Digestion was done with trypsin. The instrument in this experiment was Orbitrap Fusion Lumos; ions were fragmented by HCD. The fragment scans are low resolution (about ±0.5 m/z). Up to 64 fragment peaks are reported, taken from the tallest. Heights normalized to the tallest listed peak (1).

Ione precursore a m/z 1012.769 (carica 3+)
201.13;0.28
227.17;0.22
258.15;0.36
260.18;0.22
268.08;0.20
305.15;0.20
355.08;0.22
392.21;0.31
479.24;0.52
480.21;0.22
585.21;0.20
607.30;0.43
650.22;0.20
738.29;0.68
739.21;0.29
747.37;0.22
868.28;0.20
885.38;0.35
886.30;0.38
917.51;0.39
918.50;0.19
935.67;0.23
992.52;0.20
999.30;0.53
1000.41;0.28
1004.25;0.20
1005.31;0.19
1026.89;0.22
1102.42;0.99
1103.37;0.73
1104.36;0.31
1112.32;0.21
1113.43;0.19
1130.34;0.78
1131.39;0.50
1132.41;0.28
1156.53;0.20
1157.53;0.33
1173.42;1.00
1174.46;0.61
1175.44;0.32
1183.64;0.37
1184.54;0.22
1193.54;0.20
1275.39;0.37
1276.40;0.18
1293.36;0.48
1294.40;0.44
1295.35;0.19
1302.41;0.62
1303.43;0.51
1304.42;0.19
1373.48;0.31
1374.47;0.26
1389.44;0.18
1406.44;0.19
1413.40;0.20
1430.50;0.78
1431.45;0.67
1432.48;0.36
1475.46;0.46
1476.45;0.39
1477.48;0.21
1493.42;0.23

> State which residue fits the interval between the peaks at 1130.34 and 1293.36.
The gap equals 163.02 and corresponds to tyrosine (Y), which has a residue mass of 163.06.

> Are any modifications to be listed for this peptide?
No.

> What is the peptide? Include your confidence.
{"GTGAGGDSGPEEDYLSLGAEACNFMQSSSAK": "almost certain"}

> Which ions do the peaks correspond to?
b(6)++ or y(2)-NH3: 201.13
y(3): 305.15
y(4): 392.21
y(5): 479.24
y(5) iso1: 480.21
b(8)-H2O: 585.21
y(6): 607.30
y(7): 738.29
b(16)++: 747.37
y(8): 885.38
b(11): 886.30
y(9): 999.30
y(9) iso1: 1000.41
y(10): 1102.42
y(10) iso1: 1103.37
b(13)-H2O: 1112.32
b(13): 1130.34
b(13) iso1: 1131.39
y(11): 1173.42
y(11) iso1: 1174.46
b(14)-H2O: 1275.39
b(14)-H2O iso1: 1276.40
b(14): 1293.36
b(14) iso1: 1294.40
y(12): 1302.41
y(12) iso1: 1303.43
y(13): 1373.48
y(13) iso1: 1374.47
b(15): 1406.44
y(14): 1430.50
y(14) iso1: 1431.45
b(16): 1493.42

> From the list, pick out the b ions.
b11, b13, b14, b15 and b16.

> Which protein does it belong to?
Synaptopodin-2 (SYNPO2, Q9UMS6), residues 722 to 752.